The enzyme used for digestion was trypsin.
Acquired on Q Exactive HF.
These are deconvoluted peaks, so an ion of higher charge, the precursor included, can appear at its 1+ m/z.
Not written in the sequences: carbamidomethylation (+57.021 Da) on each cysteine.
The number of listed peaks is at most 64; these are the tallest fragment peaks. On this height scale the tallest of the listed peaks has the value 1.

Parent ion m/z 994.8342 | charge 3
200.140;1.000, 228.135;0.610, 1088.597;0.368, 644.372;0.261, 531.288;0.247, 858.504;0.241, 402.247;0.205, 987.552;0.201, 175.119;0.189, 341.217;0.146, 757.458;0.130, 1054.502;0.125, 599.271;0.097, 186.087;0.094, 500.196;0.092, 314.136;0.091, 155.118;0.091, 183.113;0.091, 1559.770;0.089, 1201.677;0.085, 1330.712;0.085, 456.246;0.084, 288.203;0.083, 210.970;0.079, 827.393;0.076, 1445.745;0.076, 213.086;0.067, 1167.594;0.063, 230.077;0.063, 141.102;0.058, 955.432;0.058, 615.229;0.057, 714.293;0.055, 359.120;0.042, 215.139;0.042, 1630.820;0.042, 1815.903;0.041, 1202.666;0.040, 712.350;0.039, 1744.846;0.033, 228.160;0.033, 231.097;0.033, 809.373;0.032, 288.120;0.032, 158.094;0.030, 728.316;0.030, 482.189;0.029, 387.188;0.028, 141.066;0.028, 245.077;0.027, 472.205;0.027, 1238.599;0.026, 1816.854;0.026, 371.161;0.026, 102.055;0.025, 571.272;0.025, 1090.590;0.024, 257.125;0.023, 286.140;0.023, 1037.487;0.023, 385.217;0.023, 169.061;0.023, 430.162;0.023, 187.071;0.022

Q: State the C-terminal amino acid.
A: Arginine, written R.

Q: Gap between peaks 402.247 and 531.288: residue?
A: The gap is 129.041, which matches glutamate (E), residue mass 129.043.

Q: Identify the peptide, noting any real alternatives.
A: NIIDPDTGEVIANANDELTETLLENLR
Confidence: confident, 99%
Alternatives: -

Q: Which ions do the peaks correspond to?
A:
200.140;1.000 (a2), 228.135;0.610 (b2), 1088.597;0.368 (y9), 644.372;0.261 (y5), 531.288;0.247 (y4), 858.504;0.241 (y7), 402.247;0.205 (y3), 987.552;0.201 (y8), 175.119;0.189 (y1), 341.217;0.146 (b3), 757.458;0.130 (y6), 1054.502;0.125 (b10), 599.271;0.097 (n/a), 186.087;0.094 (int(AN)), 500.196;0.092 (int(PDTGE)), 314.136;0.091 (int(PDT)), 155.118;0.091 (n/a), 183.113;0.091 (n/a), 1559.770;0.089 (y13), 1201.677;0.085 (y10), 1330.712;0.085 (y11), 456.246;0.084 (b4), 288.203;0.083 (y2), 210.970;0.079 (n/a), 827.393;0.076 (n/a), 1445.745;0.076 (y12), 213.086;0.067 (int(DP)), 1167.594;0.063 (b11), 230.077;0.063 (int(ND)), 141.102;0.058 (n/a), 955.432;0.058 (b9), 615.229;0.057 (n/a), 714.293;0.055 (n/a), 359.120;0.042 (int(NDE)), 215.139;0.042 (int(LT)), 1630.820;0.042 (y14), 1815.903;0.041 (y16), 1202.666;0.040 (n/a), 712.350;0.039 (n/a), 1744.846;0.033 (y15), 228.160;0.033 (n/a), 231.097;0.033 (int(TE)), 809.373;0.032 (b8-NH3), 288.120;0.032 (int(TGE)), 158.094;0.030 (y1-NH3), 728.316;0.030 (n/a), 482.189;0.029 (n/a), 387.188;0.028 (int(TGEV)), 141.066;0.028 (n/a), 245.077;0.027 (int(DE)), 472.205;0.027 (int(NDEL)), 1238.599;0.026 (n/a), 1816.854;0.026 (n/a), 371.161;0.026 (n/a), 102.055;0.025 (imm. E), 571.272;0.025 (n/a), 1090.590;0.024 (n/a), 257.125;0.023 (int(ANA)), 286.140;0.023 (int(GEV)), 1037.487;0.023 (b10-NH3), 385.217;0.023 (y3-NH3), 169.061;0.023 (int(GE-H2O)), 430.162;0.023 (n/a), 187.071;0.022 (int(GE))

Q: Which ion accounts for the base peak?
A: m/z 200.140 represents a2, namely the first 2 residues (NI), charge 1+, minus CO.